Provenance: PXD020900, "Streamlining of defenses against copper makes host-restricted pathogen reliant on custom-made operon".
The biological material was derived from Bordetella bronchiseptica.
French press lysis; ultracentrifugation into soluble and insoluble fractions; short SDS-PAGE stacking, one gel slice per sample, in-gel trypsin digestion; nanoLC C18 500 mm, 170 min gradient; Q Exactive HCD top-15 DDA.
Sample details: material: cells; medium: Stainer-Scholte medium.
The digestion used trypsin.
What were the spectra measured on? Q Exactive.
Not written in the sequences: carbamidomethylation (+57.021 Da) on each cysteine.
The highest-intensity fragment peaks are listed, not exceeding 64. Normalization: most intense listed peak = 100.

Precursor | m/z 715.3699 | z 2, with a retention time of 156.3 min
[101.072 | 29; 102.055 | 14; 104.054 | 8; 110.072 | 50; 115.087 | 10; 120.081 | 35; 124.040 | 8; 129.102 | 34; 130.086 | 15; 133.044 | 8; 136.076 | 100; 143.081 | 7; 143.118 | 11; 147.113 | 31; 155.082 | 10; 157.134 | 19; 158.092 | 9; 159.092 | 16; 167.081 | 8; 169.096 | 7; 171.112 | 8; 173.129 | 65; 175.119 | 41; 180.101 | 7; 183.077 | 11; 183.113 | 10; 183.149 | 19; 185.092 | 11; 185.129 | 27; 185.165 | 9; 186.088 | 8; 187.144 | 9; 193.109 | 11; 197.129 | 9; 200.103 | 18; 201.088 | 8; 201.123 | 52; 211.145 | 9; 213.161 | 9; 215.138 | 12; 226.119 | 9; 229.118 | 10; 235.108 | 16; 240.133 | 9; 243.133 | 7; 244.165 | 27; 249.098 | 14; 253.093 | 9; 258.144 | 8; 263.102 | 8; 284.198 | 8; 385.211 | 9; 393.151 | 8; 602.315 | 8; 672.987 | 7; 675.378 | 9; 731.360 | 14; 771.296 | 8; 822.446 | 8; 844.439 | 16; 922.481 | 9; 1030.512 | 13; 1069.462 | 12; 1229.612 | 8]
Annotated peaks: y(1) = 147.113, y(2) = 244.165, y(5) = 602.315, y(6) = 731.360, y(7) = 844.439, y(8) = 1030.512, y(10) = 1229.612, b(2) = 201.123, y(1)-18 = 129.102, y(1)-17 = 130.086, b(2)-18 = 183.113, a(2) = 173.129, immonium Q = 101.072, immonium E = 102.055, immonium W = 159.092
Call: TVAQWIEEQTPK
Confidence: confident, 99%
Close rivals: nothing close
Calculated monoisotopic mass: 1428.7249 Da
Error: +0.2 ppm
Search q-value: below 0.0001
Source protein: Formyl transferase (wbmR, A0A0H3LGG1)
Order not fixed by the main ion series: T1-V2, A3-Q4, E8-T10